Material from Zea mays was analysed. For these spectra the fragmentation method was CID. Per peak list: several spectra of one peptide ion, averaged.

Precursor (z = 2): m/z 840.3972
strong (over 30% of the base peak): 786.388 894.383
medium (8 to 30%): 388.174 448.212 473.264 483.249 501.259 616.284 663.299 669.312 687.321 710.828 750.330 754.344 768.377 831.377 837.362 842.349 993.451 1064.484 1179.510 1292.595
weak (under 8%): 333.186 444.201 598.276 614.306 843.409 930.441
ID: TASQLDAVGSSSQDWK
Match confidence: firm
Modifications: none
Share of listed intensity explained: 95%
Bond coverage: 12 of 15
Residues whose order the peaks leave open: T1-A2, S12-Q13, W15-K16
Fragment assignments: 333.186 is y2, 448.212 is y3, 663.299 is y5, 750.330 is y6, 837.362 is y7, 894.383 is y8, 993.451 is y9, 1064.484 is y10, 1179.510 is y11, 1292.595 is y12, 710.828 is y13^2, 754.344 is y14^2, 388.174 is b4, 501.259 is b5, 616.284 is b6, 687.321 is b7, 786.388 is b8, 843.409 is b9, 930.441 is b10, 483.249 is b5-H2O, 598.276 is b6-H2O, 669.312 is b7-H2O, 768.377 is b8-H2O, 473.264 is a5, 831.377 is precursor-H2O^2, 444.201 is internal SQLD